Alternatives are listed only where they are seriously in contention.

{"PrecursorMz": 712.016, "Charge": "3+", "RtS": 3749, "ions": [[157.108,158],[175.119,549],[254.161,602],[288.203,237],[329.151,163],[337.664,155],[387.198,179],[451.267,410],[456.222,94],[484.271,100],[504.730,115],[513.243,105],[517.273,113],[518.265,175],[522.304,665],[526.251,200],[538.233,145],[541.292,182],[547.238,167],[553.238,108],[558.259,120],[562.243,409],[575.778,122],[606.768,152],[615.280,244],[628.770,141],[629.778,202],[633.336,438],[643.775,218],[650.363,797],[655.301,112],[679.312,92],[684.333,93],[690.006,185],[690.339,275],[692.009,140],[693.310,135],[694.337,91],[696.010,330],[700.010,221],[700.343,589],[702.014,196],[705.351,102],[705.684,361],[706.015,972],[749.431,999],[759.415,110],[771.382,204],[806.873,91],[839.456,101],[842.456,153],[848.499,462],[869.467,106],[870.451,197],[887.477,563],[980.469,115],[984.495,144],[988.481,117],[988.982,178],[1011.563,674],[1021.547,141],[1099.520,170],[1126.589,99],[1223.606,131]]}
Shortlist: {"RPVMSEAVNDYVVQAYIR with an aluminium ion in place of three protons (+23.958 Da); the site is not settled": "90%"}
Protein match: DNA replication licensing factor MCM7 (MCM7, P38132); Residues: 649-666; Observed mass: 2133.026 Da
Annotated peaks: 157.108 y1-H2O; 175.119 y1; 254.161 b2; 288.203 y2; 451.267 y3; 484.271 b4; 522.304 y4; 553.238 b10-H2O^2; 562.243 b10^2; 575.778 y9^2; 615.280 internal-PVMSEA; 633.336 y5-NH3; 643.775 b11^2; 650.363 y5; 693.310 b12^2; 700.343 b6; 706.015 precursor-H2O^3; 749.431 y6; 771.382 b7; 806.873 b14^2; 842.456 a8; 848.499 y7; 870.451 b8; 980.469 b17^2; 984.495 b9; 1011.563 y8

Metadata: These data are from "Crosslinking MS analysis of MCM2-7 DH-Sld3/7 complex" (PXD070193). Sample species: Saccharomyces cerevisiae. Enzyme: trypsin. What were the spectra measured on? Orbitrap Fusion Lumos.